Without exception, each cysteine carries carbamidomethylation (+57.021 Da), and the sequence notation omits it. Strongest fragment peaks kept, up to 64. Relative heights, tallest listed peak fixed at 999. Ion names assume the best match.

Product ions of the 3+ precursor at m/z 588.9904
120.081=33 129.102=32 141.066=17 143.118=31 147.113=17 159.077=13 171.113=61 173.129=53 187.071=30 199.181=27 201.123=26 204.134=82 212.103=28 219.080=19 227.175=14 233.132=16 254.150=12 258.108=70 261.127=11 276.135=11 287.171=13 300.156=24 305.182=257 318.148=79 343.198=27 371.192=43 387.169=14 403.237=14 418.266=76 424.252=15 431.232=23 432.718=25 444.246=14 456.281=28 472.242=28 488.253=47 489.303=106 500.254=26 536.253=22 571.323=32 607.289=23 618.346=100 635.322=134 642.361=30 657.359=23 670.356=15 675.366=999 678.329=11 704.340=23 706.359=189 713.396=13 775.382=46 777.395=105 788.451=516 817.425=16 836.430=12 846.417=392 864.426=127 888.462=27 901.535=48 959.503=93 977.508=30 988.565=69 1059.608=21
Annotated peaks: 120.081 -> immonium F; 129.102 -> y1-H2O; 141.066 -> internal-AS-H2O; 143.118 -> a2; 147.113 -> y1; 159.077 -> internal-AS; 171.113 -> b2; 187.071 -> internal-GE; 199.181 -> internal-LL-CO; 201.123 -> y4-NH3 2+; 204.134 -> y2; 219.080 -> internal-AM[Oxidation]; 227.175 -> internal-LL; 233.132 -> internal-M[Oxidation]I-CO; 254.150 -> b3-CH4SO; 258.108 -> internal-GEA; 261.127 -> internal-M[Oxidation]I; 276.135 -> internal-GFA; 287.171 -> y3-H2O; 300.156 -> internal-LGE; 305.182 -> y3; 318.148 -> b3; 343.198 -> internal-AASL; 371.192 -> internal-LGEA; 403.237 -> a4; 418.266 -> y4; 424.252 -> b5-CH4SO; 431.232 -> b4; 488.253 -> b5; 489.303 -> y5; 571.323 -> b6-CH4SO; 618.346 -> y6; 635.322 -> b6; 642.361 -> b7-CH4SO; 657.359 -> y7-H2O; 675.366 -> y7; 706.359 -> b7; 713.396 -> b8-CH4SO; 777.395 -> b8; 788.451 -> y8; 836.430 -> a9; 846.417 -> b9-H2O; 864.426 -> b9; 901.535 -> y9; 959.503 -> b10-H2O; 977.508 -> b10; 988.565 -> y10; 1059.608 -> y11
Interpretation: VAM[Oxidation]IGFAASLLGEAITGK, probability 99%
Modified residues: oxidation on M3
Formula: C79H133N19O24S
Precursor error: +0.1 ppm
Intensity explained: 91%
Observed mass: 1763.949 Da

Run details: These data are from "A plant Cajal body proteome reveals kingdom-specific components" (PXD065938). Biological source: Nicotiana benthamiana. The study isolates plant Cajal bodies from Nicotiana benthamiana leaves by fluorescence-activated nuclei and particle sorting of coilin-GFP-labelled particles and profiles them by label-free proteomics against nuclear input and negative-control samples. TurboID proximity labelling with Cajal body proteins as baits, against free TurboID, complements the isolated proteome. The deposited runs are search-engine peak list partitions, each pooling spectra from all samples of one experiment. Sample details: material: leaf nuclear fractions and isolated Cajal bodies; extract: fluorescence-activated sorted nuclei and particles, crosslink reversed; method: label-free, Orbitrap Exploris 480, top20 HCD; pooled peak list. The digest was prepared with trypsin. Processing: isotope clusters collapsed and converted to charge 1; other peaks left as measured.